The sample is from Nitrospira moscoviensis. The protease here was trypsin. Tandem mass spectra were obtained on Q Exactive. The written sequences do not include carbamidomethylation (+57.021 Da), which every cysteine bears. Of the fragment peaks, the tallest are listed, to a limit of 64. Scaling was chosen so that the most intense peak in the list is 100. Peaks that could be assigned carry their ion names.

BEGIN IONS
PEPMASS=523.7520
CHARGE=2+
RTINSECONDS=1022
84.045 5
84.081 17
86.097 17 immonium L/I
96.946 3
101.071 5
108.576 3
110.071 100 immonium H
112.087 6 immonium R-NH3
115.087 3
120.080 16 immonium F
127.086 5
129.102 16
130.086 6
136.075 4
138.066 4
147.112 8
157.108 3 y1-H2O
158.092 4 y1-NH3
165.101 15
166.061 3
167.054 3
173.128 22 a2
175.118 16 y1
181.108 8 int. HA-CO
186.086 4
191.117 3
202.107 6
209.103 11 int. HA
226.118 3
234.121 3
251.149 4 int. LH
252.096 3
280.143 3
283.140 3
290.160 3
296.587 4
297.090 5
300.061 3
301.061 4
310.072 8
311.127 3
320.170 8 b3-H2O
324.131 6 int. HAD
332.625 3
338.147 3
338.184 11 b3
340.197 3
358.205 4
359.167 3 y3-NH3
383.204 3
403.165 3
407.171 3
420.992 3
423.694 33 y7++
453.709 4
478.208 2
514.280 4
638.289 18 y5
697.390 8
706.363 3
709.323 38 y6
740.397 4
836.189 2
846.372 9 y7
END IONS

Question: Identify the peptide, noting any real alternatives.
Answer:
1. SLHADFNSR - near certain, 98%

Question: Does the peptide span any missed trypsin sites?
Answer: None present.

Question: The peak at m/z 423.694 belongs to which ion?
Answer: What appears at m/z 423.694 is y7++, namely the last 7 residues (HADFNSR), charge 2+.

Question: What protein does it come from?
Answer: Putative Efflux transporter, RND family, MFP subunit, Macrolide-specific efflux protein (macA, A0A0K2G941), residues 71 to 79.

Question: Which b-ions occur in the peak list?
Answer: b3.